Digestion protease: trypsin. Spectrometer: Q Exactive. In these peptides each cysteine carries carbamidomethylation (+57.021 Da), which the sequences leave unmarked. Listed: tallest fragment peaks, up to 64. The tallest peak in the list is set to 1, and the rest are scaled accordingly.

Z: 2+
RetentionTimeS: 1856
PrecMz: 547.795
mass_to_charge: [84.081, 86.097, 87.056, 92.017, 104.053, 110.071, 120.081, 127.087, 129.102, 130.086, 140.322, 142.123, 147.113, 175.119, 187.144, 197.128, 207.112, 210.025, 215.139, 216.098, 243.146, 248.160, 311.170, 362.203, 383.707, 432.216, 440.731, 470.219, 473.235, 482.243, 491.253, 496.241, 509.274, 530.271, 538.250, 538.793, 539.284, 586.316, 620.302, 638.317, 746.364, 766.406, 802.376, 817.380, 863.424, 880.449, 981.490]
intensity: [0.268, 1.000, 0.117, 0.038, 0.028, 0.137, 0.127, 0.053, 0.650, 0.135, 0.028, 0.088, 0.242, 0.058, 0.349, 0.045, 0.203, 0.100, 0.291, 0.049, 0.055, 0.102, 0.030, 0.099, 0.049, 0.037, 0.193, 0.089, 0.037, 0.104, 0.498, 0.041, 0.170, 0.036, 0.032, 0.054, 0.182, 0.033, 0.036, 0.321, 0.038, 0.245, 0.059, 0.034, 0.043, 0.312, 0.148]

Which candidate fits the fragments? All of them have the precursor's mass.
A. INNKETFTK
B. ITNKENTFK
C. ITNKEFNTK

Answer: C, ITNKEFNTK.

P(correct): 0.99
Peak assignments:
imm. L/I: 86.097
y1-18: 129.102
y8^2: 491.253
a2: 187.144
y5: 638.317
y7: 880.449
b2: 215.139
imm. K-17: 84.081
y6: 766.406
y1: 147.113
y7^2: 440.731
prec-17^2: 539.284
y4: 509.274
y8: 981.490
y1-17: 130.086
imm. F: 120.081
imm. N: 87.056
y8-18^2: 482.243
y2: 248.160
y3: 362.203
int. NK: 243.146
prec-18^2: 538.793
y6^2: 383.707
int. TN: 216.098
b2-18: 197.128
y7-17: 863.424
y7-17^2: 432.216
int. TNKE: 473.235
y5-18: 620.302
b5: 586.316
b3-18: 311.170